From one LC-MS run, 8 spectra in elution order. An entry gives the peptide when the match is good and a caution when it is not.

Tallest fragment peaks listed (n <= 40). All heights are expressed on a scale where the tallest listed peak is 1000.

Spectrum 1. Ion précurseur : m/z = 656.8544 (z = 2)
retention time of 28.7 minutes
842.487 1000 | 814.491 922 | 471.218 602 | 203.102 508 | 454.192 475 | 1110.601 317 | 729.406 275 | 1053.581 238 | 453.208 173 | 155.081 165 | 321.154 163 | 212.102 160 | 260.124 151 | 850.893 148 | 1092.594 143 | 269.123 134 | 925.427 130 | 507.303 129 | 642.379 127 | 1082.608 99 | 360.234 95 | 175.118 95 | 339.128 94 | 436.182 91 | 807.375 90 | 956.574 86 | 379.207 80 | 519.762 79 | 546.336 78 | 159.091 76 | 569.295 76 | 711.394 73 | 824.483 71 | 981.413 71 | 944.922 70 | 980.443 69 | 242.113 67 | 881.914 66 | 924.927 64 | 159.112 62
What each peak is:
| m/z | ion |
|---|---|
| 155.08 | int(GP) |
| 159.09 | immonium W |
| 203.10 | y2+ |
| 212.10 | int(PN) |
| 242.11 | y3-H2O+ |
| 260.12 | y3+ |
| 269.12 | int(PNG) |
| 453.21 | y5-H2O+ |
| 454.19 | y5-NH3+ |
| 471.22 | y5+ |
| 711.39 | b6-H2O+ |
| 729.41 | b6+ |
| 814.49 | a7+ |
| 824.48 | b7-H2O+ |
| 842.49 | b7+ |
| 1053.58 | b9+ |
| 1082.61 | a10+ |
| 1092.59 | b10-H2O+ |
| 1110.60 | b10+ |
Sequence: WRTVVSIPNGPS
Match probability: 0.90
Runners-up: nothing close
Molecular formula: C59H93N17O17
Monoisotopic mass: 1311.6935 Da
Intensity explained: 74%
Cleavages seen: 4 of 11
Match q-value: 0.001
Cleavage: one end was not made by the enzyme
Order taken from the database: W1-S6, P8-N9, P11-S12

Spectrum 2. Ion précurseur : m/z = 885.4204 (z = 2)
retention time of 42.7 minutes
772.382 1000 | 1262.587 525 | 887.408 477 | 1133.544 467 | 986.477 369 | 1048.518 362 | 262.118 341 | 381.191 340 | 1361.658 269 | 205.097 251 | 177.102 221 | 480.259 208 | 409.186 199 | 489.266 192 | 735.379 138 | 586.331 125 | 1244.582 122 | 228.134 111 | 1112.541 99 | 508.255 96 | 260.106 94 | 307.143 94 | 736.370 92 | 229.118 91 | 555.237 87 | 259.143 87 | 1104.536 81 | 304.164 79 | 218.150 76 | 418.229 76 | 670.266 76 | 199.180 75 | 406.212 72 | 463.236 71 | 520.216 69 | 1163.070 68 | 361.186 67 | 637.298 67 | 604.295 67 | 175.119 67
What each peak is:
| m/z | ion |
|---|---|
| 177.10 | a2+ |
| 205.10 | b2+ |
| 218.15 | y2+ |
| 229.12 | int(VQ(+0.98)) |
| 262.12 | b3+ |
| 304.16 | int(GFV) |
| 381.19 | a4+ |
| 409.19 | b4+ |
| 418.23 | y4+ |
| 480.26 | a5+ |
| 489.27 | y5+ |
| 508.26 | b5+ |
| 555.24 | int(PADAAE) |
| 604.30 | y6+ |
| 637.30 | b6+ |
| 772.38 | y8+ |
| 887.41 | y9+ |
| 986.48 | y10+ |
| 1133.54 | y11+ |
| 1244.58 | y12-H2O+ |
| 1262.59 | y12+ |
| 1361.66 | y13+ |
Sequence: GFGFVQ(+0.98)FVDPADAAEAK
Match probability: 0.99
Runners-up: nothing close
Molecular formula: C82H116N18O26
Monoisotopic mass: 1768.8308 Da
Intensity explained: 75%
Cleavages seen: 12 of 16
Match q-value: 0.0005
Order taken from the database: G1-F2, P10-A11, A14-E15, A16-K17

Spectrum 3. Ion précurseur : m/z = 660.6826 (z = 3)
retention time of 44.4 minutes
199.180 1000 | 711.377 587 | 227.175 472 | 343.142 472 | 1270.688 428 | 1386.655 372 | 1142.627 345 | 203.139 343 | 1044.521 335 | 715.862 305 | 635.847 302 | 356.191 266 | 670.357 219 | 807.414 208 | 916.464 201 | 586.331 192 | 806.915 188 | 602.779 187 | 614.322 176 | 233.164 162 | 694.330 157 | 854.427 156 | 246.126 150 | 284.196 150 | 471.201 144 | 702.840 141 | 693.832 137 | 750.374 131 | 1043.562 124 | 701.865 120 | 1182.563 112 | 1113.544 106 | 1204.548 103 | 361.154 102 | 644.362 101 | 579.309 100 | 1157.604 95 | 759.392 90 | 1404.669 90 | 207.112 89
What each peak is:
| m/z | ion |
|---|---|
| 199.18 | a2+ |
| 203.14 | y2+ |
| 227.18 | b2+ |
| 284.20 | b3+ |
| 343.14 | int(C(+57.02)IS-H2O) |
| 356.19 | int(QVQ) |
| 361.15 | int(C(+57.02)IS) |
| 635.85 | b11++ |
| 715.86 | b12++ |
| 806.92 | b14-H2O++ |
| 807.41 | b14-H2O++ isotope |
| 1043.56 | b9+ |
| 1142.63 | b10+ |
| 1270.69 | b11+ |
Sequence: IIGFDNVRQVQC(+57.02)ISFIA
Match probability: 0.99
Runners-up: nothing close
Molecular formula: C89H142N24O25S
Monoisotopic mass: 1979.0299 Da
Intensity explained: 51%
Cleavages seen: 7 of 16
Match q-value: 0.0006
Cleavage: one end was not made by the enzyme
Order taken from the database: F4-Q9, I13-F15, I16-A17

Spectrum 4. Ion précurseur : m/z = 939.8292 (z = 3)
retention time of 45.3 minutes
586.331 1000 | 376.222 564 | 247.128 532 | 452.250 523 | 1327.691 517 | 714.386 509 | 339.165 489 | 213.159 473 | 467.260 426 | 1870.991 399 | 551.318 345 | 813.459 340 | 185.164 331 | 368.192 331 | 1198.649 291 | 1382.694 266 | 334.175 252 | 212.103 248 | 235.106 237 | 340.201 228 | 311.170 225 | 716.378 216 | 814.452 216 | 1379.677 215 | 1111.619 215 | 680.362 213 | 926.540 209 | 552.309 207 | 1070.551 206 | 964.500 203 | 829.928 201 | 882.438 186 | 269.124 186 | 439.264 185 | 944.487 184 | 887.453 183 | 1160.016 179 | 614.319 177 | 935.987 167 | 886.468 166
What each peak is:
| m/z | ion |
|---|---|
| 185.16 | a2+ |
| 212.10 | int(GPG) |
| 213.16 | b2+ |
| 247.13 | y2+ |
| 269.12 | int(GPGG) |
| 311.17 | int(VGPG) |
| 334.18 | int(YLG) |
| 376.22 | b3+ |
| 814.45 | b9-H2O+ |
| 829.93 | b17++ |
| 886.47 | b18++ |
| 935.99 | b19++ |
| 964.50 | b20++ |
| 1870.99 | b19+ |
Sequence: VLYLGAASGTTVSHVSDLVGPGGVVYAVE
Match probability: 0.90
Runners-up: nothing close
Molecular formula: C127H201N31O41
Monoisotopic mass: 2816.4596 Da
Intensity explained: 34%
Cleavages seen: 7 of 28
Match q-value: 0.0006
Cleavage: one end was not made by the enzyme
Order taken from the database: V1-L2, L4-D17, P21-A27, V28-E29

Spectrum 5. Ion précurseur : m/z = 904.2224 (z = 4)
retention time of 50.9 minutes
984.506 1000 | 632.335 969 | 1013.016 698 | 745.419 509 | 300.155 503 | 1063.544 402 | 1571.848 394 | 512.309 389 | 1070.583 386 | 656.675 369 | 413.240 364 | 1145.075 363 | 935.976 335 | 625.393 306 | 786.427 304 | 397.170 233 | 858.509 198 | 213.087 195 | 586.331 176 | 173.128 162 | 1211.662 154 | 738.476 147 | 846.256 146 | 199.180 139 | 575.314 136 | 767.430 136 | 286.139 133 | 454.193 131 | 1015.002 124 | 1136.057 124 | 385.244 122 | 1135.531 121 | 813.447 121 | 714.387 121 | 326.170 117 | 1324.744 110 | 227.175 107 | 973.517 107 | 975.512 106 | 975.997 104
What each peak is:
| m/z | ion |
|---|---|
| 199.18 | int(LL-CO) |
| 213.09 | int(DP) |
| 227.18 | int(LL) |
| 286.14 | int(DGL) |
| 300.16 | b3+ |
| 385.24 | a4+ |
| 397.17 | int(PPSD) |
| 413.24 | b4+ |
| 512.31 | b5+ |
| 625.39 | b6+ |
| 656.68 | y17+++ |
| 738.48 | b7+ |
| 767.43 | y6+ |
| 786.43 | y13++ |
| 935.98 | y16++ |
| 975.51 | y17-H2O++ |
| 976.00 | y17-NH3++ |
| 984.51 | y17++ |
| 1013.02 | y18++ |
| 1063.54 | y19++ |
| 1145.08 | y20++ |
| 1211.66 | b12+ |
| 1324.74 | b13+ |
| 1571.85 | y13+ |
Sequence: ADLLVLLSDVDGLYTGPPSDPQSELIHTYVKEK with an M+1 precursor
Match probability: 0.90
Runners-up: nothing close
Molecular formula: C163H258N38O54
Monoisotopic mass: 3611.8611 Da
Intensity explained: 66%
Cleavages seen: 13 of 32
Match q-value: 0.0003
Order taken from the database: A1-L3, S8-G12, P18-D20, P21-H27, T28-K33

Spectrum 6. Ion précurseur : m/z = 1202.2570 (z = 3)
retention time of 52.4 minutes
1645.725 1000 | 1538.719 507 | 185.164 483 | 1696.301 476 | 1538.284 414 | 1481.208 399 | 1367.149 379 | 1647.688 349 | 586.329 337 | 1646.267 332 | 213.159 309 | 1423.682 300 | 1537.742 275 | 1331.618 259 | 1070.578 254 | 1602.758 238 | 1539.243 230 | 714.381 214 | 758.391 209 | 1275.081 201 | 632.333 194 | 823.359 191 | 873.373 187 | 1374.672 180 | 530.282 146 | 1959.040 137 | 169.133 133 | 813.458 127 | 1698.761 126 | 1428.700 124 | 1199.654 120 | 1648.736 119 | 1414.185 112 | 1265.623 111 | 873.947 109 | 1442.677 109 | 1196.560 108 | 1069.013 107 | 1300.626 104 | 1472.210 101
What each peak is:
| m/z | ion |
|---|---|
| 185.16 | a2+ |
| 213.16 | b2+ |
| 530.28 | b5+ |
| 758.39 | b7+ |
| 823.36 | y15++ |
| 873.37 | y7+ |
| 873.95 | b15++ |
| 1275.08 | y22++ |
| 1331.62 | y23++ |
| 1367.15 | y24++ |
| 1423.68 | y25++ |
| 1481.21 | y26++ |
| 1537.74 | y27++ |
| 1645.73 | y15+ |
| 1696.30 | y30++ |
| 1959.04 | b17+ |
Sequence: IVTSEIDLALNEEYRVIPGLGEFGDRYFGTDD with an M+1 precursor
Match probability: 0.90
Runners-up: nothing close
Molecular formula: C161H243N39O55
Monoisotopic mass: 3602.7417 Da
Intensity explained: 52%
Cleavages seen: 10 of 31
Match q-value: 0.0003
Order taken from the database: I1-V2, T3-E5, N11-R15, V16-I17, P18-D25, R26-D32

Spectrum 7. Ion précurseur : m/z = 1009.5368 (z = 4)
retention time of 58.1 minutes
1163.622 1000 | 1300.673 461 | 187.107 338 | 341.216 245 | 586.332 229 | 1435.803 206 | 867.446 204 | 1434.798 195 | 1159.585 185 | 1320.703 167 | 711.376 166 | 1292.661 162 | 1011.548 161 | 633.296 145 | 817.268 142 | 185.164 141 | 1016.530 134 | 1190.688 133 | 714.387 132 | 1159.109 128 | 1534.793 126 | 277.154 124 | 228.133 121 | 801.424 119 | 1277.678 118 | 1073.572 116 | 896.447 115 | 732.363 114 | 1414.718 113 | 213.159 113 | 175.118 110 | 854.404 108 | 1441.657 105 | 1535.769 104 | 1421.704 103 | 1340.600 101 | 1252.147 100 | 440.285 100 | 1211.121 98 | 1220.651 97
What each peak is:
| m/z | ion |
|---|---|
| 185.16 | a2+ |
| 187.11 | y2-NH3+ |
| 213.16 | b2+ |
| 228.13 | int(QV) |
| 341.22 | b3+ |
| 440.29 | b4+ |
| 732.36 | y7+ |
| 867.45 | y25+++ |
| 1011.55 | b9+ |
| 1016.53 | y20++ |
| 1159.11 | y23++ |
| 1252.15 | y24++ |
| 1292.66 | y13+ |
| 1300.67 | y25++ |
| 1414.72 | y27++ |
| 1421.70 | y14+ |
| 1435.80 | b13+ |
| 1534.79 | y15+ |
Sequence: VIQVVSDRNPVN(+0.98)LPWGDLGIDLVIEGTGVFVDREGAGK
Match probability: 0.40
Runners-up: VIQVVSDRNPVNLPWGDLGIDLVIEGTGVFVDREGAGK with an M+1 precursor [0.35]; VIQVVSDRN(+0.98)PVNLPWGDLGIDLVIEGTGVFVDREGAGK [0.05]

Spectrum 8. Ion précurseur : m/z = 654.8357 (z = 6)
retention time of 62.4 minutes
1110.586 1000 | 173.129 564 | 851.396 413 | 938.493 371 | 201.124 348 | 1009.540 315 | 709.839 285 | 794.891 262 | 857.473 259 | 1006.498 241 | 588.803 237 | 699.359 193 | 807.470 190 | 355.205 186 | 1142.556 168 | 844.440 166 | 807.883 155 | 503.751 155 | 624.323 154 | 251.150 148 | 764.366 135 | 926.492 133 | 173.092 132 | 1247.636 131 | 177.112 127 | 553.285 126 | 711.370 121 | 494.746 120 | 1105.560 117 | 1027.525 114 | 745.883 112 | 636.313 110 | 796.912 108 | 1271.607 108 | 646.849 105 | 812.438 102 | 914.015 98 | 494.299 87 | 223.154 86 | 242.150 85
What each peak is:
| m/z | ion |
|---|---|
| 201.12 | y2-NH3+ |
| 223.15 | int(IH-CO) |
| 242.15 | int(LQ) |
| 251.15 | int(IH) |
| 355.21 | y3+ |
| 494.75 | b9-H2O++ |
| 503.75 | b9++ |
| 553.29 | b10++ |
| 588.80 | b11++ |
| 624.32 | b12++ |
| 636.31 | y11++ |
| 699.36 | y6+ |
| 709.84 | y12++ |
| 794.89 | y14++ |
| 812.44 | y7+ |
| 844.44 | y15++ |
| 926.49 | y8+ |
| 1006.50 | b9+ |
| 1009.54 | y9-H2O+ |
| 1027.53 | y9+ |
| 1105.56 | b10+ |
| 1142.56 | y10+ |
| 1247.64 | b12+ |
| 1271.61 | y11+ |
Sequence: TDLRFQSSAVAALQEAAEAYLVGLFEDTNLC(+57.02)AIHAK with an M+1 precursor
Match probability: 0.90
Runners-up: nothing close
Molecular formula: C173H272N46O56S
Monoisotopic mass: 3921.9571 Da
Intensity explained: 51%
Cleavages seen: 14 of 35
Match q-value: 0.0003
Order taken from the database: T1-A9, L13-L21, G23-L24, C31-I33, H34-K36

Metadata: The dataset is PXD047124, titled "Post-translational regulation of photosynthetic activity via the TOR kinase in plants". Derived from Nicotiana benthamiana. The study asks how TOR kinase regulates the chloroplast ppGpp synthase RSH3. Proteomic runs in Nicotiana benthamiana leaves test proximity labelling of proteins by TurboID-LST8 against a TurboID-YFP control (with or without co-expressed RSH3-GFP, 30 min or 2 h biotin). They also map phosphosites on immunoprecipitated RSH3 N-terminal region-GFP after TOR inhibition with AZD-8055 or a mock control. Recorded for this sample: material: leaf; treatment: vehicle (DMSO). The protease used was trypsin. The instrument in this experiment was Q Exactive; ions were fragmented by HCD.